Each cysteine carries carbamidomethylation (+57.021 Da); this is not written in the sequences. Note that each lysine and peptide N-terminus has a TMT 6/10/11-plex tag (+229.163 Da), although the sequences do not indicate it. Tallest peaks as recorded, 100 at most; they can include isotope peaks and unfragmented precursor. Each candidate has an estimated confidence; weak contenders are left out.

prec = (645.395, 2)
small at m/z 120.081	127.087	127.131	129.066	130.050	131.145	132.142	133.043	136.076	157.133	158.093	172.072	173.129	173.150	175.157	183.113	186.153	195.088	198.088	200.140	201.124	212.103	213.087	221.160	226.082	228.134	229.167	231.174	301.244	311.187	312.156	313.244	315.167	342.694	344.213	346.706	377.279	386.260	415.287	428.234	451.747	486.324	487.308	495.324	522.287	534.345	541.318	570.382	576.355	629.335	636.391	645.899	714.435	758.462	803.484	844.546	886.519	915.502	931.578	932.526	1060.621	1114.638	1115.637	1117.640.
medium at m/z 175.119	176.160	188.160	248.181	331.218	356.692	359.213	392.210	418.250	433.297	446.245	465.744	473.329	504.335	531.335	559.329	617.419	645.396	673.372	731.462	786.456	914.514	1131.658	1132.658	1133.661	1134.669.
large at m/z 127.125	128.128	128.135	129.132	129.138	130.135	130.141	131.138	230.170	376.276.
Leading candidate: ESINLQK (confidence 80%)
Neutral mass: 1288.775 Da
Matched peaks: 127.13 = tag reporter; 127.13 = tag reporter; 128.13 = tag reporter; 128.14 = tag reporter; 129.13 = tag reporter; 129.14 = tag reporter; 130.14 = tag reporter; 130.14 = tag reporter; 131.14 = tag reporter; 131.15 = tag reporter; 132.14 = tag reporter 13C; 173.13 = internal SI-CO; 183.11 = internal SI-H2O; 200.14 = internal IN-CO; 201.12 = internal SI; 228.13 = internal IN; 230.17 = intact tag; 231.17 = intact tag 13C; 315.17 = internal SIN; 331.22 = a(1); 359.21 = b(1); 376.28 = y(1); 377.28 = y(1) 13C; 418.25 = a(2); 428.23 = b(2)-H2O; 446.25 = b(2); 486.32 = y(2)-H2O; 487.31 = y(2)-NH3; 504.34 = y(2); 531.34 = a(3); 541.32 = b(3)-H2O; 559.33 = b(3); 617.42 = y(3); 636.39 = p-H2O(2+); 645.40 = p(2+); 645.90 = p(2+) 13C; 673.37 = b(4); 714.44 = y(4)-NH3; 731.46 = y(4); 758.46 = a(5); 786.46 = b(5); 844.55 = y(5); 886.52 = a(6); 914.51 = b(6); 931.58 = y(6)

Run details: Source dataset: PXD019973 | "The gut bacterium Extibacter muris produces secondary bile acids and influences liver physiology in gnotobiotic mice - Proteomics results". Organism: Mus musculus. Recorded for this sample: material: liver. Cleaved with trypsin. The peptides were measured on Q Exactive HF.